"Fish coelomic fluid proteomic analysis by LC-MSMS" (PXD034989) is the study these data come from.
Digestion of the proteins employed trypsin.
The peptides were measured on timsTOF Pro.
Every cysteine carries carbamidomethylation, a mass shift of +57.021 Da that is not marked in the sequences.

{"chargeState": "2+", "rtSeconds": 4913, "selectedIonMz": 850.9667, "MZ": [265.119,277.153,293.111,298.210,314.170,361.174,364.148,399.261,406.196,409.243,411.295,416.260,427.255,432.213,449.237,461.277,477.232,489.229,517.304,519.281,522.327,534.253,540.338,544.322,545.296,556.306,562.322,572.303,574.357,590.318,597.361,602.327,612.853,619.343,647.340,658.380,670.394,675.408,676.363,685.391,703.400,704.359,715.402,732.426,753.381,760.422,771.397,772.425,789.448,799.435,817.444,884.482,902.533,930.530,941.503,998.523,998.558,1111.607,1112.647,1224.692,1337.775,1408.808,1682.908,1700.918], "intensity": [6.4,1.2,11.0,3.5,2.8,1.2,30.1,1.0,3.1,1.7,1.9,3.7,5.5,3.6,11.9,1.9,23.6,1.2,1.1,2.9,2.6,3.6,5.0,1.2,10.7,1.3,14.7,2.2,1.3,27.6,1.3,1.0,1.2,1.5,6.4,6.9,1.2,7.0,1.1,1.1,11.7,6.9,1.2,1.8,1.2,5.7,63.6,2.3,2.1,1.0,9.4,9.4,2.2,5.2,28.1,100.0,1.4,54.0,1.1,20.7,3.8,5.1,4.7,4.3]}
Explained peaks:
y4: 416.26
y5: 545.30
y7: 771.40
y8: 884.48
y9: 941.50
y10: 998.52
y11: 1111.61
y11²⁺: 556.31
y12: 1224.69
y12²⁺: 612.85
y13: 1337.78
y14: 1408.81
b2: 293.11
b3: 364.15
b4: 477.23
b5: 590.32
b6: 703.40
b7: 760.42
b8: 817.44
b9: 930.53
y7-H2O: 753.38
b5-H2O: 572.30
b6-H2O: 685.39
b8-H2O: 799.44
a2: 265.12
a4: 449.24
a5: 562.32
a6: 675.41
a7: 732.43
a8: 789.45
a9: 902.53
precursor: 1700.92
internal ALL: 298.21
internal EAL: 314.17
internal ALLL: 411.30
internal EALL: 427.26
Peptide call: YEALLLGGLPEEGLAR
Probability correct: 0.99
Modified residues: none | Theoretical neutral mass: 1699.9145 Da | Cleavages seen: 10 of 15 | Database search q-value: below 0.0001 | Observed mass: 1699.919 Da